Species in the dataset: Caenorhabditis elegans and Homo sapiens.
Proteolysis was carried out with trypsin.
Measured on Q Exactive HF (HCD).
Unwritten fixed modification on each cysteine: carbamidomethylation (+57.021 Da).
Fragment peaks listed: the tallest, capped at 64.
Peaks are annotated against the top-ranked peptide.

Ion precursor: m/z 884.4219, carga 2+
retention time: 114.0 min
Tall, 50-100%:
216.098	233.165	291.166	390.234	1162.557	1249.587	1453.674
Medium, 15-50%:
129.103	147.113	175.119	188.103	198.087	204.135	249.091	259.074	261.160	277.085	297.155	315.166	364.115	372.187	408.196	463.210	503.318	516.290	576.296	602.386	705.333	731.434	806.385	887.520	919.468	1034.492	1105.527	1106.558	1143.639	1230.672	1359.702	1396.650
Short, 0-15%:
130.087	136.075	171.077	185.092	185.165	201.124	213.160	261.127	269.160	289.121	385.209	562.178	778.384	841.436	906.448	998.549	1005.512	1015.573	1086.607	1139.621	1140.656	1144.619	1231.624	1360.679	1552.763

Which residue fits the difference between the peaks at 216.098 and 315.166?
The gap is 99.068, which matches valine (V), residue mass 99.068.

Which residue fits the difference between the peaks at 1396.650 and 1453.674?
A difference of 57.024 is observed; it matches glycine (G), residue mass 57.021.

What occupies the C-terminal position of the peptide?
That is arginine (R).

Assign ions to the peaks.
y1 +R 175.119; y3 +CQ 463.210; y4 +I 576.296; y5 +E 705.333; y6 +T 806.385; y7 +L 919.468; y8 +D 1034.492; y9 +A 1105.527; y10 +G 1162.557; y11 +S 1249.587; y12 +F 1396.650; y13 +G 1453.674; y14 +V 1552.763; b2 +NT 216.098; b3 +V 315.166; b4 +G 372.187; b2-H2O 198.087; b3-H2O 297.155; a2 188.103; internal TV 201.124

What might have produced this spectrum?
NTVGFSGADLTEICQR
Confidence: 0.99
Further peaks fit a co-eluting peptide: FIM(ox)ESGAQGVEVIVSGK [z=2] - y1 147.113; y2 204.135; b2 261.160; y3 291.166; y4 390.234; b3 408.196; y5 503.318; y6 602.386; y7 731.434; y9 887.520; y10 1015.573; y12 1143.639; y13 1230.672